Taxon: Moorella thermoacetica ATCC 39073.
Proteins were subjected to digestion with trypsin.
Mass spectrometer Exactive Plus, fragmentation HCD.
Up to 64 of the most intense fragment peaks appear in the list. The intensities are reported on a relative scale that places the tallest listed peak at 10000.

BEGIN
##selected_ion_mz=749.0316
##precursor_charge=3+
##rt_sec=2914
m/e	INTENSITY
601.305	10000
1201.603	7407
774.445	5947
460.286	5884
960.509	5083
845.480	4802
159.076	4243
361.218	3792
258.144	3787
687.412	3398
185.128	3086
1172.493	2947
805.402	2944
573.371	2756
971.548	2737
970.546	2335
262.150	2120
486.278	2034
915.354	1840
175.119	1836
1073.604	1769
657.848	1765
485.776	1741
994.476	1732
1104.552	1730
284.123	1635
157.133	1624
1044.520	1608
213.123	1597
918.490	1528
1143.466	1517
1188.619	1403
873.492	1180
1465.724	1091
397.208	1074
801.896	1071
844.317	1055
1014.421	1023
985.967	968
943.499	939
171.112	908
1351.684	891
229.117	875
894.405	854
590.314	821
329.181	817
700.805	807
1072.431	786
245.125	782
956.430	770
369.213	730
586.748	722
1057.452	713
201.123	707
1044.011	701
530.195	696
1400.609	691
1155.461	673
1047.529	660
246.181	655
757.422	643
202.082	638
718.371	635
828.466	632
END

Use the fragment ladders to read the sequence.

Precursor m/z 749.0316, charge 3+, neutral mass 2244.073 Da.

Reading from the C-terminal end, the y series starts at water plus a proton (19.018):
y1 175.119: +156.101 = R
y2 262.150: +87.031 = S
y3 361.218: +99.068 = V
y4 460.286: +99.068 = V
y5 573.371: +113.085 = L/I
y6 687.412: +114.041 = N
y7 774.445: +87.033 = S
y8 845.480: +71.035 = A
y9 960.509: +115.029 = D
y11 1188.619: +228.110 = possibly D + L/I, or E + V, or M + P (order not shown)
y12 1351.684: +163.065 = Y
y13 1465.724: +114.040 = N
Remaining mass between the last y ion and MH+: 779.36 = residues left unassigned

From the N-terminus, the b series, with one proton (1.007) as its origin:
b2 159.076: +158.069 = possibly A + S, or G + T (order not shown)
b3 258.144: +99.068 = V
b4 329.181: +71.037 = A
b 894.405: +565.224 = residues left unassigned
b 1172.493: +278.088 = possibly D + Y, or M + M(+15.99) (order not shown)
b 1400.609: +228.116 = possibly D + L/I, or E + V (order not shown)

Joining the ladders at b 329.181 and y 1465.724: 451.18 = residues left unassigned
Joining the ladders at b 1172.493 and y 1188.619: 115.02 = D
Joining the ladders at b 1172.493 and y 960.509: 113.09 = L/I

Putting the steps together: <158.069>VA<451.18>NYDLDASNLVVSR. This is not a full sequence. Leu and Ile weigh the same, so both are written L.

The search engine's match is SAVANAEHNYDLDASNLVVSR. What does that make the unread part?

- SA: calculated 158.069, observed 158.069
- NAEH: calculated 451.182, observed 451.18
Its calculated mass is 2244.077 Da, and the precursor gives 2244.073.

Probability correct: 0.99
Marked peaks:
y1 175.119
y2 262.150
y3 361.218
y4 460.286
y5 573.371
y6 687.412
y7 774.445
y8 845.480
y9 960.509
y11 1188.619
y12 1351.684
y13 1465.724
y14^2+ 801.896
y18^2+ 994.476
y19^2+ 1044.011
b2 159.076
b3 258.144
b4 329.181
b9 894.405
b11 1172.493
b11^2+ 586.748
b13 1400.609
b13^2+ 700.805
y2-NH3 245.125
y7-NH3 757.422
y18-NH3^2+ 985.967
b11-NH3 1155.461
internal AV 171.112
internal DL-CO 201.123
internal SN 202.082
internal DL 229.117
internal HNYD 530.195
y19^2+ isotope 1044.520
Another precursor seems to contribute: ALLPGEISQASGEVK, 2+, precursor 749.91. Ions: b2 185.128, y2 246.181, y6 590.314, y7 718.371, y8 805.402, y9 918.490, y10 1047.529, y11 1104.552, y12 1201.603